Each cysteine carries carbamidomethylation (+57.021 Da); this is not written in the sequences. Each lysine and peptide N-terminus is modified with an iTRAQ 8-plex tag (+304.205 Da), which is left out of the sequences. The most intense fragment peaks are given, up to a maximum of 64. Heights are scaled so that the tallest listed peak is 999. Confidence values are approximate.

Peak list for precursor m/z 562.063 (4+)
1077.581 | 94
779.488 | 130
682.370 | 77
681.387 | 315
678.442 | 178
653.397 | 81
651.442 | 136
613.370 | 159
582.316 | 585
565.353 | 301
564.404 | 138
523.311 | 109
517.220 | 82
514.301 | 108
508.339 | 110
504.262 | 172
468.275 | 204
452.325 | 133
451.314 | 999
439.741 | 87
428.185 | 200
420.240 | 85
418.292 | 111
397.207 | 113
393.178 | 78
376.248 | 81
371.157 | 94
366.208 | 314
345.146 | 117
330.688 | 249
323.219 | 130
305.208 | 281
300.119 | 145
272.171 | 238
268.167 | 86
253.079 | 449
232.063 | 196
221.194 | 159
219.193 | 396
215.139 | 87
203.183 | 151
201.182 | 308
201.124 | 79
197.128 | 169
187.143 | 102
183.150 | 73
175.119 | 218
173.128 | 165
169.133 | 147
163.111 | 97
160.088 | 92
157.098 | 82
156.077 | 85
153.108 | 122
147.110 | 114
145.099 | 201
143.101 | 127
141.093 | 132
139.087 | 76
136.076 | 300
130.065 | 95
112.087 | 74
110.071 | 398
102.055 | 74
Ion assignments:
  451.314 y1
  582.316 b2
  681.387 b3
  136.076 imm. Y
  468.275 b1
  300.119 internal PSD
  564.404 y2
  651.442 y3
  397.207 internal PVAE
  371.157 internal PSDA
  1077.581 b7
  268.167 internal PVA
  653.397 a3
  102.055 imm. E
Suggested sequence: YNVPVAEPSDAFSLK - 99%
Formula: C89[13C]14H161N23[15N]2O30 | Share of listed intensity explained: 30% | Bond coverage: 7 of 14 | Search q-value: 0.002 | Order not shown by the fragments: P4-E7, P8-F12

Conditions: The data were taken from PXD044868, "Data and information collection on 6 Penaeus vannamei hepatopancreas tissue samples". Sample from Penaeus vannamei. Digestion: trypsin. The peptides were measured on Q Exactive HF.